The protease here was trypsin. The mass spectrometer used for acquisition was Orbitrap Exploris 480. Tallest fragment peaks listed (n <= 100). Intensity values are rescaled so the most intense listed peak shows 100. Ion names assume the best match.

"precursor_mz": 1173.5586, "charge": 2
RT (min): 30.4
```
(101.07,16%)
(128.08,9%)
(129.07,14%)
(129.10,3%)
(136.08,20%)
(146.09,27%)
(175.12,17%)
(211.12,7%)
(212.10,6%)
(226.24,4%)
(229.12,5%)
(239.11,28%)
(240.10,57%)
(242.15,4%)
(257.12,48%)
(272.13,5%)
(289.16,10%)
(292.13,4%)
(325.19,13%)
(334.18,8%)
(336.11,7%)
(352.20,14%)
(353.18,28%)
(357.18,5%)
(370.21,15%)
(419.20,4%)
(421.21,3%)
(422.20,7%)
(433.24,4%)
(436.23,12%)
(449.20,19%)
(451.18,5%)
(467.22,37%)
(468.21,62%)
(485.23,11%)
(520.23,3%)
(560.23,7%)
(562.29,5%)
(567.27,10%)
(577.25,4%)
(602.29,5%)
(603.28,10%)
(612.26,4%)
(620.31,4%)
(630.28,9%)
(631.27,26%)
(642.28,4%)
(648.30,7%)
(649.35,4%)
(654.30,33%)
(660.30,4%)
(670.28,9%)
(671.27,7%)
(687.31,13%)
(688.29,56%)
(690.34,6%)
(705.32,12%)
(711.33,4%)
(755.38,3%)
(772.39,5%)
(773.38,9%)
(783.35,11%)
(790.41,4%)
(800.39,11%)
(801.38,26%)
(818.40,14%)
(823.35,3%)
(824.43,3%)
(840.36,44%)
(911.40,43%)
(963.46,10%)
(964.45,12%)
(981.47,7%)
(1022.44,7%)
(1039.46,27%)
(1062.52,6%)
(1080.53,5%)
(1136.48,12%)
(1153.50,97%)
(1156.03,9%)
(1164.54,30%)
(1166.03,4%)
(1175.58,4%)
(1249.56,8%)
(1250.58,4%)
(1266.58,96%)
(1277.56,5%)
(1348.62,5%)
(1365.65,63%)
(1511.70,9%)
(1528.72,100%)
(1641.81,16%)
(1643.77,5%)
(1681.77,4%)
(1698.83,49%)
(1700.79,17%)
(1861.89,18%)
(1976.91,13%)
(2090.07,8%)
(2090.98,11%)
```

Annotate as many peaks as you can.
101.07	a(1)
129.07	AG internal
136.08	immonium Y
175.12	y(1)
229.12	LD internal
239.11	b(2)-H2O
240.10	b(2)-NH3
242.15	QL internal
257.12	b(2)
272.13	y(2)-NH3
289.16	y(2)
334.18	YGI internal
352.20	b(3)-H2O
353.18	b(3)-NH3
357.18	QLD internal
370.21	b(3)
419.20	y(3)-NH3
433.24	GIYV internal
436.23	y(3)
449.20	LDYG internal
467.22	b(4)-H2O
468.21	b(4)-NH3
485.23	b(4)
520.23	QLDY internal
567.27	y(4)
577.25	y(10)++
630.28	b(5)-H2O
631.27	b(5)-NH3
648.30	b(5)
654.30	y(5)
687.31	b(6)-H2O
688.29	b(6)-NH3
705.32	b(6)
783.35	y(6)
790.41	a(7)
800.39	b(7)-H2O
801.38	b(7)-NH3
818.40	b(7)
840.36	y(7)
911.40	y(8)
963.46	b(8)-H2O
964.45	b(8)-NH3
981.47	b(8)
1022.44	y(9)-NH3
1039.46	y(9)
1062.52	b(9)-H2O
1080.53	b(9)
1136.48	y(10)-NH3
1153.50	y(10)
1164.54	precursor-H2O++
1249.56	y(11)-NH3
1266.58	y(11)
1348.62	y(12)-NH3
1365.65	y(12)
1511.70	y(13)-NH3
1528.72	y(13)
1641.81	y(14)
1698.83	y(15)
1861.89	y(16)
1976.91	y(17)

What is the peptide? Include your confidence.
1. QQLDYGIYVINQAGESMFNR [secure, 99%]

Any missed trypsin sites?
Missed sites: 0.

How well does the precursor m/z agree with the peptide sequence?
Calculated m/z: 1173.5628; error: -3.6 ppm.